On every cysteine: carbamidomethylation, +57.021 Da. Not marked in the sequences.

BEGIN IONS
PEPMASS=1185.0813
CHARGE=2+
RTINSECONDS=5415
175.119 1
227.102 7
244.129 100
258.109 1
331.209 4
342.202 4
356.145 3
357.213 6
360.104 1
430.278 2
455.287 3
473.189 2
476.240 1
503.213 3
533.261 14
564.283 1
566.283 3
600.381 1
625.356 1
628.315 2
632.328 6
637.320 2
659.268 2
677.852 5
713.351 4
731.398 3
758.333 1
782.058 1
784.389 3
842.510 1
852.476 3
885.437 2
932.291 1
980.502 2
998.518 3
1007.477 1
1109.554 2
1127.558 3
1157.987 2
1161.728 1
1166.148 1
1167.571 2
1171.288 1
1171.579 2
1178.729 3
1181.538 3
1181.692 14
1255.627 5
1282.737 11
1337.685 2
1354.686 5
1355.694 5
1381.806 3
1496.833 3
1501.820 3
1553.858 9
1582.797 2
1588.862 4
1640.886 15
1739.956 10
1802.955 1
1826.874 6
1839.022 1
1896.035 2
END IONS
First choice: FPEEPIATLEQVLDEDWLPQ
Probability: 99%
Mods: none; Bonds covered: 12 of 19; Source protein: Slr1814 protein (slr1814, P73699); Residues: 135-154; Species: Synechocystis sp.; Order taken from the database: F1-E4, P5-I6, L13-D14, E15-D16, P19-Q20
Assigned peaks: 227.102 y2-NH3, 244.129 y2, 258.109 EQ internal, 356.145 PEE internal, 357.213 y3, 360.104 DED internal, 473.189 LDED internal, 503.213 b4, 566.283 PEEPI internal, 625.356 PIATLE internal, 637.320 PEEPIA internal, 713.351 b6, 784.389 b7, 885.437 b8, 980.502 b9-H2O, 998.518 b9, 1109.554 b10-H2O, 1127.558 b10, 1255.627 b11, 1354.686 b12, 1355.694 b12 13C, 1582.797 b14, 1826.874 b16

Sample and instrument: organism=Synechocystis sp. PCC 6803 substr. GT-I. Conditions of this sample: strain: PCC 6803 substrain GT-I; material: cells; medium: BG-11; setting: turbidostat photobioreactor, artificial day-night light regime, 7% CO2. The sample was digested using trypsin. Peptides were fragmented with HCD and the spectra were recorded on Q Exactive HF.